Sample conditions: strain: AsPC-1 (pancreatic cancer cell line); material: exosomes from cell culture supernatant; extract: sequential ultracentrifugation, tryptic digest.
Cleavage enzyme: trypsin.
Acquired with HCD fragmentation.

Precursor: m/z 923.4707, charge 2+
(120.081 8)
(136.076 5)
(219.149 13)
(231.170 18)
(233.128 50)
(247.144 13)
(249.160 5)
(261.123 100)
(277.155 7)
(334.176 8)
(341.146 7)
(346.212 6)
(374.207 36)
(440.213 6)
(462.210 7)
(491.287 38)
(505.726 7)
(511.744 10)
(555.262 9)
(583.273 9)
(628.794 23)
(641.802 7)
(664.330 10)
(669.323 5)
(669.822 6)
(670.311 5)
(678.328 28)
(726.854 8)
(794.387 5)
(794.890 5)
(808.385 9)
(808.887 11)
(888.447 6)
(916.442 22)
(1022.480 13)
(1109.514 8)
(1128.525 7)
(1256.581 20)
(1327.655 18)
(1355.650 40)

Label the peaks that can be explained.
* 120.081 = imm F
* 136.076 = imm Y
* 219.149 = a2+
* 231.170 = y2+
* 233.128 = internal PY-CO
* 247.144 = b2+
* 249.160 = internal YI-CO
* 261.123 = internal PY
* 277.155 = internal YI
* 334.176 = b3+
* 341.146 = internal PDQ
* 374.207 = internal PYI
* 440.213 = internal PDQV
* 491.287 = y4+
* 583.273 = internal PGPHGH
* 628.794 = b12++
* 669.323 = b13-H2O++
* 669.822 = b13-H2O++ 13C
* 678.328 = b13++
* 726.854 = b14++
* 808.385 = b15++
* 808.887 = b15++ 13C
* 888.447 = a9+
* 916.442 = b9+
* 1128.525 = b11+
* 1256.581 = b12+
* 1327.655 = a13+
* 1355.650 = b13+

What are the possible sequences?
VFSPGPHGHPDQVPYIV, probability 0.99

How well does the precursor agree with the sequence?
theoretical_mz=923.4678; error=+3.2 ppm.

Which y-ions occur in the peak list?
y2 and y4.

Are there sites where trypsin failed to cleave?
Zero missed sites.

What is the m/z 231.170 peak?
What appears at m/z 231.170 is y2+, namely the last 2 residues (IV), charge 1+.